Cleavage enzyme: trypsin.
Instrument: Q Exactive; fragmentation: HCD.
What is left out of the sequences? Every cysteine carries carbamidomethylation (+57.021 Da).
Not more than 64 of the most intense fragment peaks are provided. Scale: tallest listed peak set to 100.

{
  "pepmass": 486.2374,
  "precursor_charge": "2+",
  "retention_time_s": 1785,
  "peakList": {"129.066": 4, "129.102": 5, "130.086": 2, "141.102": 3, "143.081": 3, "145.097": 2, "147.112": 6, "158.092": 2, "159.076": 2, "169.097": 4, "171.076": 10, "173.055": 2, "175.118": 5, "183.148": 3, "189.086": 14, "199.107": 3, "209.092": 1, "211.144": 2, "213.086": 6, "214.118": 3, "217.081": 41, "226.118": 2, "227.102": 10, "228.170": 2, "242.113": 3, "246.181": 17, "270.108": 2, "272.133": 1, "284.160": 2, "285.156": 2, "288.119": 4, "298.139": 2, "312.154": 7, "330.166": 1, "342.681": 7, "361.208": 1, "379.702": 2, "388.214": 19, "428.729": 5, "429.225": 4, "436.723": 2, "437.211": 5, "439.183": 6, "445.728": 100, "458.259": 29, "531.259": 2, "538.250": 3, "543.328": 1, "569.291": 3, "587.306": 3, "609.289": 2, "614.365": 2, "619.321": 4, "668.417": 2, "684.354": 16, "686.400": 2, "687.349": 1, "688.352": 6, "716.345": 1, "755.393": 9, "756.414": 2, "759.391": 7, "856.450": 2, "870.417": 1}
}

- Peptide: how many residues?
  The peptide is 9 residues long.

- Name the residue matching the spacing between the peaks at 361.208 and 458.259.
  The step is 97.051; proline (P) has residue mass 97.053 and matches it.

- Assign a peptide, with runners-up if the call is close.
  {"TDAPQ[Deamidated]PDVK": "99%"}

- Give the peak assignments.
  129.10 y1-H2O
130.09 y1-NH3
147.11 y1
189.09 a2
217.08 b2
228.17 y2-H2O
246.18 y2
270.11 b3-H2O
288.12 b3
298.14 APQ[Deamidated] internal
312.15 PDV internal
342.68 y6^2
361.21 y3
439.18 PQ[Deamidated]PD internal
458.26 y4
538.25 PQ[Deamidated]PDV internal
569.29 y5-H2O
587.31 y5
684.35 y6
755.39 y7
870.42 y8

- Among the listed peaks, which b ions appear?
  b2 and b3.